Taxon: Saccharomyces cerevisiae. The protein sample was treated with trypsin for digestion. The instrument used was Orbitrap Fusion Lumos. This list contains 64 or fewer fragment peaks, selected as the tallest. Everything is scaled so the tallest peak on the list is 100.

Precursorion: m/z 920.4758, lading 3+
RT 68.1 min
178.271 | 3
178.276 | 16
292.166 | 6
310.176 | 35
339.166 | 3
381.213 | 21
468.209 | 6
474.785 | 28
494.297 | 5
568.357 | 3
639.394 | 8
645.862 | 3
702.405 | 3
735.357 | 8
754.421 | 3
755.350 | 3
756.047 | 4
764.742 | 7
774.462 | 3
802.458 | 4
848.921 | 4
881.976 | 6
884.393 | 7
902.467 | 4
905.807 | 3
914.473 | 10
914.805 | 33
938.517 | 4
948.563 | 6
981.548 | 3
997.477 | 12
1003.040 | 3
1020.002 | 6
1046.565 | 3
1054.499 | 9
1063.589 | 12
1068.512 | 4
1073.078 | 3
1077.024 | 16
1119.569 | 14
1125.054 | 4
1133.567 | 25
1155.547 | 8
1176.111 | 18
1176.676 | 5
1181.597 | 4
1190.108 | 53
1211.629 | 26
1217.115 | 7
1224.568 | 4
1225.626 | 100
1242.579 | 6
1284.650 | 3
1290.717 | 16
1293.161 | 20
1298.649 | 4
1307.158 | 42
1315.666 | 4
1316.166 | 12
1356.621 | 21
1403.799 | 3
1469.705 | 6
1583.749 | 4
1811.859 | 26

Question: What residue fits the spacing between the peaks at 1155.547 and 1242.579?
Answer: Observed difference: 87.032. Matching residue: serine (S). Residue mass: 87.032.

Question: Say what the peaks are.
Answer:
292.166  y2-H2O+
310.176  y2+
339.166  b3+
381.213  y3+
468.209  b4+
474.785  y8++
494.297  y4+
645.862  y11++
702.405  y12++
735.357  b13++
755.350  b6+
848.921  b15++
881.976  y16++
884.393  b7+
914.473  p-H2O+++
914.805  p-NH3+++
938.517  y17++
948.563  y8+
997.477  b8+
1003.040  y18++
1020.002  b18++
1046.565  y9-NH3+
1054.499  b9+
1063.589  y9+
1068.512  b19-NH3++
1077.024  b19++
1125.054  b20-NH3++
1133.567  b20++
1155.547  b10+
1176.676  y10+
1181.597  b21-NH3++
1190.108  b21++
1217.115  b22-NH3++
1224.568  b11-H2O+
1225.626  b22++
1242.579  b11+
1290.717  y11+
1298.649  b23-NH3++
1307.158  b23++
1356.621  b12+
1403.799  y12+
1469.705  b13+
1583.749  b14+
1811.859  b16+

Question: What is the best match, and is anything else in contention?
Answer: (pyro)-QLNEMRELGTSNLNLDARNLLAYK [99%]

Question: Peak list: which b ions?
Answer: b3, b4, b6, b7, b8, b9, b10, b11, b12, b13, b14, b15, b16, b18, b19, b20, b21, b22 and b23.